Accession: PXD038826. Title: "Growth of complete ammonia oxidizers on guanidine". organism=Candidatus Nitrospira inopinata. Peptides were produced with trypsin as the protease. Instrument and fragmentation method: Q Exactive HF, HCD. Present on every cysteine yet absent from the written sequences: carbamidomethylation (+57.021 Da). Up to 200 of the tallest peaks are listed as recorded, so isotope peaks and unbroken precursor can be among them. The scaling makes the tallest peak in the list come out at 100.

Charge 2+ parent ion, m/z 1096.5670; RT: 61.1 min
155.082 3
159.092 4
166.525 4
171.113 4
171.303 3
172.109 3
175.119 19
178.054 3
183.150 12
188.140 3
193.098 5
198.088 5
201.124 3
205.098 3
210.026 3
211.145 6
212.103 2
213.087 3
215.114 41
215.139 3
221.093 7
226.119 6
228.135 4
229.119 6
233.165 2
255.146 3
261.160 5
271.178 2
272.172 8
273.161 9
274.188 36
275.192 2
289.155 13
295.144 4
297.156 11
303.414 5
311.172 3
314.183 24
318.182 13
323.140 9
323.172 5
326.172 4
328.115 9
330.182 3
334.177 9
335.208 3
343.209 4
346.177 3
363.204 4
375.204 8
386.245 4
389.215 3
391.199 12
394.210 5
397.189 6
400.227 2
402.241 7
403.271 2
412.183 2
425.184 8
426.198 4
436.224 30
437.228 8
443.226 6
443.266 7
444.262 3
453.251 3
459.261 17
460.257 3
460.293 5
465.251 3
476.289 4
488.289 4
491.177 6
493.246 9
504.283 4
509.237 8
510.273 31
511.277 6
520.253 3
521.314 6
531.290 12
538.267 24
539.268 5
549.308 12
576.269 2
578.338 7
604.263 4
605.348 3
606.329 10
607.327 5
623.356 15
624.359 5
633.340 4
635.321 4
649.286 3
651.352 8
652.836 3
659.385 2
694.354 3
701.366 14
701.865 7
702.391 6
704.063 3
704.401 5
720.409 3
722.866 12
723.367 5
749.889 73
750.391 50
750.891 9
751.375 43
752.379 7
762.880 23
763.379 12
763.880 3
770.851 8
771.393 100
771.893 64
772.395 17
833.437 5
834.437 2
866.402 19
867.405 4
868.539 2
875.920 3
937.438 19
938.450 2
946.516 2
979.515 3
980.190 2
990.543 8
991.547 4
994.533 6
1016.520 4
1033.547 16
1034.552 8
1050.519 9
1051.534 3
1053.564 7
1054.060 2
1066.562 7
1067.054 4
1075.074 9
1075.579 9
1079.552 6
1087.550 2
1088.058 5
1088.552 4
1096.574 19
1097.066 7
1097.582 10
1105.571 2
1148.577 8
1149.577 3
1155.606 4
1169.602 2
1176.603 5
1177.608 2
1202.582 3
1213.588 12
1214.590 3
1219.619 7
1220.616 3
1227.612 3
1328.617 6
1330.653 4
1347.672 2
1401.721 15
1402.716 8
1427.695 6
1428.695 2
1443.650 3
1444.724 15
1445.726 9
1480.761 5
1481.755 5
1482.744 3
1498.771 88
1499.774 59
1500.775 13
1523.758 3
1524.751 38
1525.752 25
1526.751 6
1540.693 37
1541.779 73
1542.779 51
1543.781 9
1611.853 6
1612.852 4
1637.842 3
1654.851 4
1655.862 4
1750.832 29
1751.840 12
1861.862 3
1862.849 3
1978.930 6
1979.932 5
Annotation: 175.12 = y1 | 272.17 = y2 | 343.21 = y3 | 444.26 = y4 | 531.29 = y5 | 702.39 = y6 | 833.44 = y7 | 946.52 = y8 | 1033.55 = y9 | 1148.58 = y10 | 1219.62 = y11 | 1347.67 = y12 | 1444.72 = y13 | 722.87 = y13++ | 1541.78 = y14 | 771.39 = y14++ | 1654.85 = y15 | 221.09 = b2 | 334.18 = b3 | 391.20 = b4 | 538.27 = b5 | 651.35 = b6 | 255.15 = y2-NH3 | 1016.52 = y9-NH3 | 1202.58 = y11-NH3 | 1330.65 = y12-NH3 | 1427.70 = y13-NH3 | 1523.76 = y14-H2O | 1524.75 = y14-NH3 | 762.88 = y14-NH3++ | 1637.84 = y15-NH3 | 520.25 = b5-H2O | 633.34 = b6-H2O | 193.10 = a2 | 363.20 = a4 | 510.27 = a5 | 623.36 = a6 | 1087.55 = precursor-H2O++ | 1088.06 = precursor-NH3++ | 297.16 = int PQA | 318.18 = int LGF | 323.17 = int PPQ | 394.21 = int PPQA | 412.18 = int PQAD | 509.24 = int PPQAD | 511.28 = a5 13C | 539.27 = b5 13C | 624.36 = a6 13C | 723.37 = y13++ 13C | 763.38 = y14-NH3++ 13C | 763.88 = y14-NH3++ 13C2 | 771.89 = y14++ 13C | 772.40 = y14++ 13C2 | 834.44 = y7 13C | 1034.55 = y9 13C | 1088.55 = precursor-NH3++ 13C | 1149.58 = y10 13C | 1220.62 = y11 13C | 1428.70 = y13-NH3 13C | 1445.73 = y13 13C | 1525.75 = y14-NH3 13C | 1526.75 = y14-NH3 13C2 | 1542.78 = y14 13C | 1543.78 = y14 13C2 | 1655.86 = y15 13C
Leading candidate: GYLGFLPPQADSLMK(carb)STAPR (0.90)
Modified residues: carbamylation on K15
Molecular formula: C98H154N26O29S
Calculated monoisotopic mass: 2191.1096 Da
Precursor mass error: +4.5 ppm
Share of listed intensity explained: 40%
Bonds covered: 18 of 19
Protein match: 2-oxoadipate dioxygenase/decarboxylase (NITINOP_2691, A0A0S4KV38)
Organism: Candidatus Nitrospira